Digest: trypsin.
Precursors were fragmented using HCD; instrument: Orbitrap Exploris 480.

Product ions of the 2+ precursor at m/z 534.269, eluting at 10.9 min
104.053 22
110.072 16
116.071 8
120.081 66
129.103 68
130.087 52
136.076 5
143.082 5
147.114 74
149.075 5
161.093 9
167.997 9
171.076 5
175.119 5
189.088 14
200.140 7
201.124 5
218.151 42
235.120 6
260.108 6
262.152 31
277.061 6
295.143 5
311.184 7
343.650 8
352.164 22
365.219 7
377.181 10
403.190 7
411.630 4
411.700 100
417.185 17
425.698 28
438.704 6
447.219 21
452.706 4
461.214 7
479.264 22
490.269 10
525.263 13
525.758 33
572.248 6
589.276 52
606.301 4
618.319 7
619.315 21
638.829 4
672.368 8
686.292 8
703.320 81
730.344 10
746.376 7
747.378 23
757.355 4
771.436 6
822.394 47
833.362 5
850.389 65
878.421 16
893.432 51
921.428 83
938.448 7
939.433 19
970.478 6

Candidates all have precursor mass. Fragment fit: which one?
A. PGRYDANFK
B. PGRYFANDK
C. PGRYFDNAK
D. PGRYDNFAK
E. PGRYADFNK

Selected: D, PGRYDNFAK. b and y ions matched to peaks: 9 for A, 7 for B, 10 for C, 15 for D and 6 for E.

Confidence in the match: 0.99
Ion assignments: [(921.428, "b8"), (703.320, "b6"), (147.114, "y1"), (129.103, "y1-H2O"), (120.081, "imm F"), (850.389, "b7"), (589.276, "b5"), (130.087, "y1-NH3"), (893.432, "a8"), (822.394, "a7"), (218.151, "y2"), (525.758, "p-NH3^2"), (425.698, "b7^2"), (352.164, "b6^2"), (479.264, "y4"), (417.185, "b7-NH3^2"), (525.263, "p-H2O^2"), (686.292, "b6-NH3"), (343.650, "b6-NH3^2"), (311.184, "b3"), (461.214, "b8^2"), (365.219, "y3"), (200.140, "y2-H2O"), (572.248, "b5-NH3"), (970.478, "y8"), (201.124, "y2-NH3"), (136.076, "imm Y"), (295.143, "b5^2"), (833.362, "b7-NH3"), (757.355, "y6"), (452.706, "b8-NH3^2")]